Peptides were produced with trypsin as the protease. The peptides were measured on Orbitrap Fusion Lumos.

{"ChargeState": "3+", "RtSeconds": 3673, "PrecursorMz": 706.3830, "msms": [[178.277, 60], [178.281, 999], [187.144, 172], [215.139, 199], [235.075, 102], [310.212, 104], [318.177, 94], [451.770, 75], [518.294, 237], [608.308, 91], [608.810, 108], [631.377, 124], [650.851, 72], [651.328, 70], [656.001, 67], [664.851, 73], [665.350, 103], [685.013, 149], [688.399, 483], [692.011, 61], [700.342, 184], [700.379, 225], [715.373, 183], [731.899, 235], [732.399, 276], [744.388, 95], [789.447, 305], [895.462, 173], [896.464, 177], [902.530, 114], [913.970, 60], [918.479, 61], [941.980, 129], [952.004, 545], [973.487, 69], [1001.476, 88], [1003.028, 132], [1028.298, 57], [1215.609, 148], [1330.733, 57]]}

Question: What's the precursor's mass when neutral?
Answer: 2116.127 Da, found by subtracting 1.00728 from the m/z and multiplying the difference by 3.

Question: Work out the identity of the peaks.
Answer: 318.177 y4, 518.294 y6 +SI, 631.377 y7 +I, 688.399 y8 +G, 789.447 y9 +T, 902.530 y10 +L, 451.770 y10++, 1330.733 y14, 895.462 y18++, 952.004 y19++ +I, 215.139 b2 +IT, 973.487 b9, 1215.609 b11 +LE, 608.308 b11++, 664.851 b12++ +L, 715.373 b13++ +T, 310.212 b3-H2O, 187.144 a2, 700.379 precursor-H2O+++, 608.810 b11++ iso1, 665.350 b12++ iso1

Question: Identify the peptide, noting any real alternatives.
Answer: {"ITISDEKGELELTGISIGGGK": 0.99}